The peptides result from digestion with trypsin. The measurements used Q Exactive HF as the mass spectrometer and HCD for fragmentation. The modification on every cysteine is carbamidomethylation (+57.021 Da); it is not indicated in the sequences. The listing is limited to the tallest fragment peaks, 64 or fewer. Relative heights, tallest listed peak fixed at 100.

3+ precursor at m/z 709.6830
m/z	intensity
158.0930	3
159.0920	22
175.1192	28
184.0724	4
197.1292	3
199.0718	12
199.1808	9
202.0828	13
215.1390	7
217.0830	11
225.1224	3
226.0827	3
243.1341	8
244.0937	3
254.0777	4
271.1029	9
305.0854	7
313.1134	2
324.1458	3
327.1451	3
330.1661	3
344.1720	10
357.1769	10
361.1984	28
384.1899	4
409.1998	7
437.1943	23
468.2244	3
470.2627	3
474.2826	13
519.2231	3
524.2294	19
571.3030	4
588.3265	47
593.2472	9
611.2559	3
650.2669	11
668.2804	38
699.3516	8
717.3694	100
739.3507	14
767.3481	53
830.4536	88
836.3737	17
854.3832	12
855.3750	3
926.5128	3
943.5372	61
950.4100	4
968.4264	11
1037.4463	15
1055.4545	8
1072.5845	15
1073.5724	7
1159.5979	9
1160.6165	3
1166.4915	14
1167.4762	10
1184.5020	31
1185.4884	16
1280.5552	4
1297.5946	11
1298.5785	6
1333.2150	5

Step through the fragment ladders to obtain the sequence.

Precursor: m/z 709.6830; charge: 3+; neutral mass: 2126.027 Da.

y series, C-terminal residue first, counted from water plus a proton (19.018):
y1 175.1192: +156.1014 = R
y2 361.1984: +186.0792 = W
y3 474.2826: +113.0842 = L/I
y4 588.3265: +114.0439 = N
y5 717.3694: +129.0429 = E
y6 830.4536: +113.0842 = L/I
y7 943.5372: +113.0836 = L/I
y8 1072.5845: +129.0473 = E
Delta (MH+ - last y): 1054.45 = a gap of unknown composition

Series: b; read from: N-terminus; start: a proton (1.007):
b(n) 437.1943: +436.1870 = a gap of unknown composition
b(n) 524.2294: +87.0351 = S
b(n) 611.2559: +87.0265 = S
b(n) 668.2804: +57.0245 = G
b(n) 767.3481: +99.0677 = V
b(n) 854.3832: +87.0351 = S
b(n) 968.4264: +114.0432 = N
b(n) 1055.4545: +87.0281 = S
b(n) 1184.5020: +129.0475 = E
b(n) 1297.5946: +113.0926 = L/I

These steps get as far as [gap 436.1870]SSGVSNSELLENLWR, leaving the gaps open. L is written for L/I.

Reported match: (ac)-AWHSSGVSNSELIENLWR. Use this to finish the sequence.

436.1870: (ac)-AWH, 436.186 by calculation
Calculated mass 2126.018 Da; observed 2126.027 Da.

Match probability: 99%
Peaks accounted for: 175.1192 = y1, 361.1984 = y2, 474.2826 = y3, 588.3265 = y4, 717.3694 = y5, 830.4536 = y6, 943.5372 = y7, 1072.5845 = y8, 437.1943 = b3, 524.2294 = b4, 611.2559 = b5, 668.2804 = b6, 767.3481 = b7, 854.3832 = b8, 968.4264 = b9, 1055.4545 = b10, 1184.5020 = b11, 1297.5946 = b12, 158.0930 = y1-NH3, 344.1720 = y2-NH3, 571.3030 = y4-NH3, 699.3516 = y5-H2O, 926.5128 = y7-NH3, 593.2472 = b5-H2O, 650.2669 = b6-H2O, 836.3737 = b8-H2O, 950.4100 = b9-H2O, 1037.4463 = b10-H2O, 519.2231 = b10-H2O++, 1166.4915 = b11-H2O, 1167.4762 = b11-NH3, 1280.5552 = b12-NH3, 409.1998 = a3, 739.3507 = a7, 184.0724 = int(SN-H2O), 199.0718 = int(SE-H2O), 202.0828 = int(SN), 215.1390 = int(EL-CO), 217.0830 = int(SE), 225.1224 = int(EL-H2O), 226.0827 = int(EN-H2O), 243.1341 = int(EL), 244.0937 = int(EN), 324.1458 = int(WH), 330.1661 = int(SEL), 357.1769 = int(IEN), 470.2627 = int(LIEN), 159.0920 = immonium W